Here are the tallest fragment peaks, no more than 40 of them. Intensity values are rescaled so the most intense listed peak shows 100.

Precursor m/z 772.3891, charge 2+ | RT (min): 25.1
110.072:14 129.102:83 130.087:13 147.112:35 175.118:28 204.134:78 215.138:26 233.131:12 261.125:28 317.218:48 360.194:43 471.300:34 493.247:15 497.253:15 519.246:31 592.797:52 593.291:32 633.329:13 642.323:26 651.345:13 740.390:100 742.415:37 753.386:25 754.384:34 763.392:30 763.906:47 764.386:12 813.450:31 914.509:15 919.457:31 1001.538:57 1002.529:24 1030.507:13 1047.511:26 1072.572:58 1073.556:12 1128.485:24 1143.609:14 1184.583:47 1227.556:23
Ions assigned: 110.072 = H immonium; 129.102 = y1-H2O; 130.087 = y1-NH3; 147.112 = y1; 204.134 = y2; 233.131 = a2; 261.125 = b2; 317.218 = y3; 360.194 = b3; 497.253 = b4; 592.797 = y11++; 633.329 = y6; 642.323 = y12++; 740.390 = parent-CH4SO++; 763.392 = parent-H2O++; 919.457 = y9; 1030.507 = y10-NH3; 1047.511 = y10; 1128.485 = b10; 1184.583 = y11; 1227.556 = b11
Top hit: M(+15.99)LVHQSQAGC(+57.02)VIGK
Confidence in the match: very high, 99%
Close rivals: none close
PTMs: oxidation on M1 and carbamidomethylation on C10; Molecular formula: C64H110N20O20S2; Calculated monoisotopic mass: 1542.7647 Da; Mass error: -0.7 ppm; Share of listed intensity explained: 58%; Neutral mass: 1542.764 Da

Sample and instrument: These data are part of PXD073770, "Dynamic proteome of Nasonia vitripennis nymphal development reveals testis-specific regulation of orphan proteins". The biological material was derived from Nasonia vitripennis. Peptides were generated by digestion with trypsin. The instrument was Q Exactive HF.